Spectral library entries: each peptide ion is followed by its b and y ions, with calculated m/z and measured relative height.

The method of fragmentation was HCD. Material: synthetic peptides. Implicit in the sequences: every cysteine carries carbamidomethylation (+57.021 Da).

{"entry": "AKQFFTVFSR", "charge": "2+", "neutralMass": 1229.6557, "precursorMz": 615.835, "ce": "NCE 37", "msms": {"175.119": [2000, "y1"],"200.139": [4299, "b2"],"262.151": [900, "y2"],"328.198": [3101, "b3"],"409.219": [2100, "y3"],"475.266": [500, "b4"],"508.288": [2000, "y4"],"580.317": [300, "y9²⁺"],"609.336": [4500, "y5"],"756.404": [6699, "y6"],"903.472": [10000, "y7"],"1031.531": [8398, "y8"]}}

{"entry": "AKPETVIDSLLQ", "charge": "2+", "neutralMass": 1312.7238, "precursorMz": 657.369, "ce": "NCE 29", "msms": {"147.076": [800, "y1"],"200.139": [1600, "b2"],"260.160": [1000, "y2"],"471.251": [1400, "b9²⁺"],"527.793": [500, "b10²⁺"],"584.335": [400, "b11²⁺"],"626.351": [800, "b6"],"739.435": [1100, "b7"],"854.462": [600, "b8"],"941.494": [3701, "b9"],"1054.578": [10000, "b10"],"1167.662": [3201, "b11"]}}

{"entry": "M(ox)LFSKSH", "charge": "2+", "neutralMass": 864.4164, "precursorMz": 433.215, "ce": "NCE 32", "msms": {"156.077": [10000, "y1"],"243.109": [8198, "y2"],"261.127": [1600, "b2"],"371.204": [2200, "y3"],"408.195": [1500, "b3"],"458.236": [5801, "y4"],"605.304": [9800, "y5"],"710.354": [2000, "b6"],"718.388": [1700, "y6"]}}

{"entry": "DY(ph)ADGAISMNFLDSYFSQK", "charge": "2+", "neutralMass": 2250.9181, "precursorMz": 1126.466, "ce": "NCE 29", "msms": {"275.171": [800, "y2"],"359.064": [3101, "b2"],"362.203": [1500, "y3"],"430.101": [1400, "b3"],"509.272": [3101, "y4"],"545.128": [1000, "b4"],"602.149": [1700, "b5"],"673.187": [3899, "b6"],"759.367": [3701, "y6"],"786.271": [1300, "b7"],"874.394": [3301, "y7"],"1134.547": [1400, "y9"],"1248.589": [3000, "y10"],"1379.630": [2900, "y11"],"1466.662": [10000, "y12"],"1579.746": [3101, "y13"]}}

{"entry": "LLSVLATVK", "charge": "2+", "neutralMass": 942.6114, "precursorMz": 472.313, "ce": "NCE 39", "msms": {"147.113": [5000, "y1"],"227.175": [4900, "b2"],"246.181": [4199, "y2"],"314.207": [700, "b3"],"347.229": [6899, "y3"],"413.276": [300, "b4"],"418.266": [5400, "y4"],"531.350": [5498, "y5"],"630.419": [1600, "y6"],"717.451": [10000, "y7"],"830.535": [1500, "y8"]}}